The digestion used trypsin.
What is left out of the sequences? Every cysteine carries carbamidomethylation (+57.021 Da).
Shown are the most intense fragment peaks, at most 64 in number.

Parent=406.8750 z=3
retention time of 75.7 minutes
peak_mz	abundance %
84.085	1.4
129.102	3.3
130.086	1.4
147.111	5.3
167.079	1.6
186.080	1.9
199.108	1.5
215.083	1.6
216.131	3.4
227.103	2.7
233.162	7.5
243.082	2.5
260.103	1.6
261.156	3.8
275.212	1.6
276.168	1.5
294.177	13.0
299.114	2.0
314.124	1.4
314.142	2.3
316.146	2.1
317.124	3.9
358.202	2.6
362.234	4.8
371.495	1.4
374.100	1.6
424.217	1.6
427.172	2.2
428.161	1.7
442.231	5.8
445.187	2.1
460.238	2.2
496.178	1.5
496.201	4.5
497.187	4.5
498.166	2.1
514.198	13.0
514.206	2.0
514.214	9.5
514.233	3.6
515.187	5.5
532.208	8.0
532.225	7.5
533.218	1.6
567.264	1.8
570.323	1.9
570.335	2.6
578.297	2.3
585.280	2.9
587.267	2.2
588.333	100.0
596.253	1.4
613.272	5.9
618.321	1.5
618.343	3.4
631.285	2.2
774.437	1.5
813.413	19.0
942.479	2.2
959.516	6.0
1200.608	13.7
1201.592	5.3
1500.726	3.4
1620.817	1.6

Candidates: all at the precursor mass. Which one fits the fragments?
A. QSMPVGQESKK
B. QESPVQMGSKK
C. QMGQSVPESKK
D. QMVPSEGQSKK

C = QMGQSVPESKK.

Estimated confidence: secure, 99%
Ions assigned: 588.33 (y5) | 532.23 (b5) | 959.52 (y9) | 613.27 (b6-H2O) | 442.23 (int. PESK) | 515.19 (b5-NH3) | 147.11 (y1) | 362.23 (y3) | 317.12 (b3) | 129.10 (y1-H2O) | 227.10 (int. PE) | 243.08 (b2-NH3) | 631.29 (b6) | 942.48 (y9-NH3) | 427.17 (b4-H2O) | 445.19 (b4) | 299.11 (b3-H2O) | 514.21 (b5-H2O) | 570.32 (y5-H2O) | 428.16 (b4-NH3) | 260.10 (b2) | 275.21 (y2) | 199.11 (int. PE-CO) | 774.44 (y7) | 130.09 (y1-NH3)